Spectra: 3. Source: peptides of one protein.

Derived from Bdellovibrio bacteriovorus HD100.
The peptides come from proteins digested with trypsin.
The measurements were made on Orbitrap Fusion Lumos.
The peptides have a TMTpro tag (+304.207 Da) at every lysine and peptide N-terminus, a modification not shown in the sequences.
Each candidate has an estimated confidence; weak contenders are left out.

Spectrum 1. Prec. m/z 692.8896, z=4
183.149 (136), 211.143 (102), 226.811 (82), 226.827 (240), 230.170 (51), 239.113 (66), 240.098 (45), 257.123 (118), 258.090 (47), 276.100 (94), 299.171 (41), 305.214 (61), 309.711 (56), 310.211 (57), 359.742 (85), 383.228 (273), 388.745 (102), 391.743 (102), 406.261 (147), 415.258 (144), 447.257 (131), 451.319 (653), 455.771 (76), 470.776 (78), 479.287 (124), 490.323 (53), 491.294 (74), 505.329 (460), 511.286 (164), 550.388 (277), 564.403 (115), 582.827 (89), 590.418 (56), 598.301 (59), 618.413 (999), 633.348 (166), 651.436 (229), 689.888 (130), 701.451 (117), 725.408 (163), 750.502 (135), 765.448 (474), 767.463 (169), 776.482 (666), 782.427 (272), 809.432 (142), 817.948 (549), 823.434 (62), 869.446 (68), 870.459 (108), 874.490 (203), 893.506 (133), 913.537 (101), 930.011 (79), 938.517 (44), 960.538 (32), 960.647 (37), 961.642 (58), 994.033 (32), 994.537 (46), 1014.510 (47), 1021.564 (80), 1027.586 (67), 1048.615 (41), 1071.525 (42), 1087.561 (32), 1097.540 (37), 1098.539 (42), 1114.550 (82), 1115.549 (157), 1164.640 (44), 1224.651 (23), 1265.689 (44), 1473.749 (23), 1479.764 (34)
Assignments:
451.319: y1
550.388: y2
776.482: y4
388.745: y4²⁺
913.537: y5
1027.586: y6
1164.640: y7
582.827: y7²⁺
1265.689: y8
633.348: y8²⁺
689.888: y9²⁺
725.408: y10²⁺
782.427: y11²⁺
817.948: y12²⁺
874.490: y13²⁺
938.517: y14²⁺
406.261: b1
505.329: b2
618.413: b3
765.448: b4
893.506: b5
1021.564: b6
809.432: y12-NH3²⁺
930.011: y14-NH3²⁺
994.033: y15-NH3²⁺
701.451: b4-CH4SO
590.418: a3
239.113: TH internal
257.123: QQ internal
276.100: M(+15.99)Q internal
299.171: IAN internal
305.214: intact tag
994.537: y15-NH3²⁺ isotope
Rank 1: TVLM(+15.99)QQIANAITHNHPEVK
Probability correct: 99%
Looks chimeric with: WYSQSGTPIVTVK, charge 3, m/z 692.07; its peaks: y3 651.436, y4 750.502, b4 869.446, b7 1114.550

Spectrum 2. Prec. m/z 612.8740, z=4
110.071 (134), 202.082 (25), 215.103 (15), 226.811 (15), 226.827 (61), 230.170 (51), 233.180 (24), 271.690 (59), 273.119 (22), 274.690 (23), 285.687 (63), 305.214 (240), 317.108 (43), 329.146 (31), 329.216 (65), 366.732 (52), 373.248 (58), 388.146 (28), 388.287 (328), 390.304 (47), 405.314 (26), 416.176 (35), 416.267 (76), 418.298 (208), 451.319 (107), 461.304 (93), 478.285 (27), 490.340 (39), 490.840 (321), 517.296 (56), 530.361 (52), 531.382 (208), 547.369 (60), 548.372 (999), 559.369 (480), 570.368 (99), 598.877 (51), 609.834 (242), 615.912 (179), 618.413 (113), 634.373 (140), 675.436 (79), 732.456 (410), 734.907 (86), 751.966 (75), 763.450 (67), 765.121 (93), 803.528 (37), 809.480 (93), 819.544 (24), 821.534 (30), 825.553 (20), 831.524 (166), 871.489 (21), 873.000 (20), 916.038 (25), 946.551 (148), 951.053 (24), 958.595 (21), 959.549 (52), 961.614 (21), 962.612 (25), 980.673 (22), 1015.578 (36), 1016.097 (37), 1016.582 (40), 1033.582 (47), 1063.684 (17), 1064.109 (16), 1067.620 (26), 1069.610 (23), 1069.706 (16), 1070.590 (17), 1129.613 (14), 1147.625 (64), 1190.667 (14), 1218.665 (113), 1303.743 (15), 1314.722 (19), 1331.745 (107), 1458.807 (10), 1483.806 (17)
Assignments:
451.319: y1
548.372: y2
274.690: y2²⁺
980.673: y3
490.840: y3²⁺
559.369: y4²⁺
373.248: y4³⁺
615.912: y5²⁺
751.966: y8²⁺
809.480: y9²⁺
916.038: y12²⁺
959.549: y13²⁺
1016.097: y14²⁺
418.298: b1
531.382: b2
618.413: b3
675.436: b4
732.456: b5
831.524: b6
946.551: b7
1033.582: b8
1147.625: b9
1218.665: b10
1331.745: b11
734.907: b12²⁺
951.053: b13²⁺
634.373: b13³⁺
530.361: y2-H2O
1015.578: b8-H2O
1129.613: b9-H2O
1314.722: b11-NH3
390.304: a1
803.528: a6
1190.667: a10
202.082: SN internal
215.103: VD internal
273.119: SNA internal
317.108: DSN internal
329.146: GGVD internal
388.146: DSNA internal
416.176: VDSN internal
570.368: HK internal
110.071: imm. H
305.214: intact tag
1016.582: b8-H2O isotope
Rank 1: ILSGGVDSNALHKPK
Probability correct: 99%

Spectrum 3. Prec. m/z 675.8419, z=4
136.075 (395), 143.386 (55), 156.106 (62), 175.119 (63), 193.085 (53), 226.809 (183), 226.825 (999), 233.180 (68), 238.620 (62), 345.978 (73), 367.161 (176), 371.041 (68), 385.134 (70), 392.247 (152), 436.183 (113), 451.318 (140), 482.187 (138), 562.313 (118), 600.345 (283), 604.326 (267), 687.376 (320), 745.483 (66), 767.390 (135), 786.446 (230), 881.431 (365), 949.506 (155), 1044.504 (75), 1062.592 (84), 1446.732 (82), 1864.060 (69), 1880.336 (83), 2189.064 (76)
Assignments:
175.119: y1
600.345: y5
687.376: y6
786.446: y7
949.506: y8
1062.592: y9
1446.732: y13
392.247: b1
604.326: b3
767.390: b4
881.431: b5
1044.504: b6
367.161: PGPD internal
385.134: GPDD internal
482.187: PGPDD internal
136.075: imm. Y
Rank 1: SPDYNYLPGPDDIYVSPSQIR
Probability correct: 99%

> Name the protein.
Transcription termination factor Rho (rho, Q6MRL2).

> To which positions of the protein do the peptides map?
SPDYNYLPGPDDIYVSPSQIR (231-251), TVLMQQIANAITHNHPEVK (346-364), ILSGGVDSNALHKPK (445-459).

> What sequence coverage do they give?
9% of the sequence (55 out of 581 residues).